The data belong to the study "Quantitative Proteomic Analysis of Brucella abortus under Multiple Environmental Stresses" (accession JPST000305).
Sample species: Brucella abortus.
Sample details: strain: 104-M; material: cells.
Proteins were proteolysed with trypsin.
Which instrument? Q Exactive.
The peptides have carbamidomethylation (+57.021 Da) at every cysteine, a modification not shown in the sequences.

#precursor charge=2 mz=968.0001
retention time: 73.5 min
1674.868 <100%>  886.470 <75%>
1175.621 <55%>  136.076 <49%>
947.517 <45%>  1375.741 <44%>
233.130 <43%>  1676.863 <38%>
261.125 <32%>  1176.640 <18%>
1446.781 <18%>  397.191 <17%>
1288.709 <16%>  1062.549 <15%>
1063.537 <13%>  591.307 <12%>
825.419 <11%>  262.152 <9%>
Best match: YPPMASIIDSGLVTVESR [very strong, 99%]
Molecular formula: C85H139N21O28S
Theoretical neutral mass: 1933.9819 Da
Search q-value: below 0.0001
Protein's organism: Brucella abortus
Ions assigned:
136.076	immonium Y
233.130	a2+
261.125	b2+
262.152	y2+
397.191	PPMA internal
591.307	y5+
886.470	y17++
947.517	y9+
1062.549	y10+
1175.621	y11+
1288.709	y12+
1375.741	y13+
1446.781	y14+
1674.868	y16+